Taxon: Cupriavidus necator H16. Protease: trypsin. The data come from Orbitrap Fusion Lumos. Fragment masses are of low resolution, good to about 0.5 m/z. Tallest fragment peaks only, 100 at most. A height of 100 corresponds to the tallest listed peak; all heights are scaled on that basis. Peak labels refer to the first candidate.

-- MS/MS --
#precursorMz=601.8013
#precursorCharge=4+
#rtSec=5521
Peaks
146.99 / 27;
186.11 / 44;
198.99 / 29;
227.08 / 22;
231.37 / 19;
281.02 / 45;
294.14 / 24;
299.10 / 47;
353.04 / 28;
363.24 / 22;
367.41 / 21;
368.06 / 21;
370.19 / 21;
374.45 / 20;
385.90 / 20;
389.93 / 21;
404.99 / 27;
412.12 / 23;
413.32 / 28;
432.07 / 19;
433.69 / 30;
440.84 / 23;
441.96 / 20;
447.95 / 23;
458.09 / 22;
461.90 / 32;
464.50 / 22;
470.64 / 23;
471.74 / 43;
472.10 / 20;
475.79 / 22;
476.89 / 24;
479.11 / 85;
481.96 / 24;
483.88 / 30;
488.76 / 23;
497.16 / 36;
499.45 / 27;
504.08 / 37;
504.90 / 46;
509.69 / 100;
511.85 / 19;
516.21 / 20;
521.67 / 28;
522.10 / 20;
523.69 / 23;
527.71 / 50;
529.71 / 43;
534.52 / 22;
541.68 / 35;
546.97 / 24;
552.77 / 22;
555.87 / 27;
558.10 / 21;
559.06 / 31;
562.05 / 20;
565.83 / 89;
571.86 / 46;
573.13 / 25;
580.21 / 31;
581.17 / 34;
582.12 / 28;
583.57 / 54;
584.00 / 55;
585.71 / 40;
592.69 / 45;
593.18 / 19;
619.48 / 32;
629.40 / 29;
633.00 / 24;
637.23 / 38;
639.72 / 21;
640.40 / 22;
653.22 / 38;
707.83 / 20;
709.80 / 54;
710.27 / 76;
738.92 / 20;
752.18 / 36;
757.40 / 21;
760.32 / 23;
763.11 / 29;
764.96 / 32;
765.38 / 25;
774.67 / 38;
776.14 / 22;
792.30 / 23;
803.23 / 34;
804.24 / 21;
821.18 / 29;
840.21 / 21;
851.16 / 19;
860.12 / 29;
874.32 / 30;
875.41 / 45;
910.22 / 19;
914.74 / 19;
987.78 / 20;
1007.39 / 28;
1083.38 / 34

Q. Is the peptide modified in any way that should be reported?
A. Yes, oxidation on M21.

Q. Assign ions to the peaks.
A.
  146.99 y1+
  294.14 y2+
  479.11 y4+
  580.21 y5+
  637.23 y6+
  752.18 y7+
  186.11 b2+
  299.10 b3+
  412.12 b4+
  571.86 b11++
  653.22 b12++
  709.80 y12++ or b13++

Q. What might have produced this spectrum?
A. GKIISSVGDERYLFSDGTGQM[Oxidation]K
Probability: 0.99
Competing matches: none

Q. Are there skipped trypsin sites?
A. The count is 2, after K2 and R11.